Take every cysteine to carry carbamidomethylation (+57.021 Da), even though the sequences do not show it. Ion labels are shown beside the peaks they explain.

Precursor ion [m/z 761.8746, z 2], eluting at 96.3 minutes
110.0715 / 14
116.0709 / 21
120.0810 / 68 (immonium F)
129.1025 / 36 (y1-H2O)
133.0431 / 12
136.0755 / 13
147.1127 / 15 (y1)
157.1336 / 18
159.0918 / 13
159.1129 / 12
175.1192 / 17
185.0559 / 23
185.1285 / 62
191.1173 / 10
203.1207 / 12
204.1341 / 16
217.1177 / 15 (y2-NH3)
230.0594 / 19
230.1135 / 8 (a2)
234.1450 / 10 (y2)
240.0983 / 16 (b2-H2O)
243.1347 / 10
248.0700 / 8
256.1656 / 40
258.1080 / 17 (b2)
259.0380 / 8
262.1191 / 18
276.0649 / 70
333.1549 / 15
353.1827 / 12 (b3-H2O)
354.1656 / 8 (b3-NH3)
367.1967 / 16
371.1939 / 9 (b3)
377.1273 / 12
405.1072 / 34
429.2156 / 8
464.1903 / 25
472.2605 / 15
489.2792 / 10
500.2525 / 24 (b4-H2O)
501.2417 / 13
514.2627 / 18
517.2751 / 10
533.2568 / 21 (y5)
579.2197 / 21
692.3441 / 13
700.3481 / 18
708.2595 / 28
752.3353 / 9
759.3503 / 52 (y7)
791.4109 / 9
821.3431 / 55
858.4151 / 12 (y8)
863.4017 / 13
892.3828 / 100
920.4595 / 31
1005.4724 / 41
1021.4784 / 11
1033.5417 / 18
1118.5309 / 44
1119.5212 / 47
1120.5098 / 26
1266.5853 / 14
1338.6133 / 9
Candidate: QEIFFVPEPDSSK [99%]
Modifications: none; Precursor mass error: -0.3 ppm; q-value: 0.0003; Order taken from the database: Q1-E2, P7-E8, P9-S11

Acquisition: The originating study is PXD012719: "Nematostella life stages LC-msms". The sample originates from Nematostella vectensis. Digestion: trypsin. Instrument = Q Exactive; fragmentation = HCD.